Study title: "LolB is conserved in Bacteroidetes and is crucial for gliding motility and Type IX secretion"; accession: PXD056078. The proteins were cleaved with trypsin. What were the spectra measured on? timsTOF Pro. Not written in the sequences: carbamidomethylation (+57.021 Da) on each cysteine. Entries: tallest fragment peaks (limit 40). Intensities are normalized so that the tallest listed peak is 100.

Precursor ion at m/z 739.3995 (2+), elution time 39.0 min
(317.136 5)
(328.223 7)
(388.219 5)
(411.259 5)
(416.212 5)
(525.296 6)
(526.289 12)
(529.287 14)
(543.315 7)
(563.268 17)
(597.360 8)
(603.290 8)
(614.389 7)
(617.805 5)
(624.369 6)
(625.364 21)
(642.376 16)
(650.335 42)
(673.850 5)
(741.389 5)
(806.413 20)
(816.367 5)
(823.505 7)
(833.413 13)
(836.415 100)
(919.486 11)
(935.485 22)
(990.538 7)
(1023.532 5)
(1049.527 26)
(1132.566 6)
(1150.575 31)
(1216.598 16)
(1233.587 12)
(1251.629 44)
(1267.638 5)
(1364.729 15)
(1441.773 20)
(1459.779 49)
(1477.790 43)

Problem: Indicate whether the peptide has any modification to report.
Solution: Modifications to report: none.

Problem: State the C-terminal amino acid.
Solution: Lysine, i.e. K.

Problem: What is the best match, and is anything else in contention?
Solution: ILTTNVWSSELSK, confident, 99%

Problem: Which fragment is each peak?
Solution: 328.22 (b3), 411.26 (b4-H2O), 416.21 (int. TTNV), 526.29 (b5-NH3), 543.32 (b5), 614.39 (a6), 617.81 (y11-NH3²⁺), 624.37 (b6-H2O), 642.38 (b6), 650.34 (y6), 673.85 (y12-H2O²⁺), 836.42 (y7), 935.49 (y8), 1049.53 (y9), 1132.57 (y10-H2O), 1150.58 (y10), 1251.63 (y11), 1477.79 (p)

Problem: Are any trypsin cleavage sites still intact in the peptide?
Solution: The peptide contains none.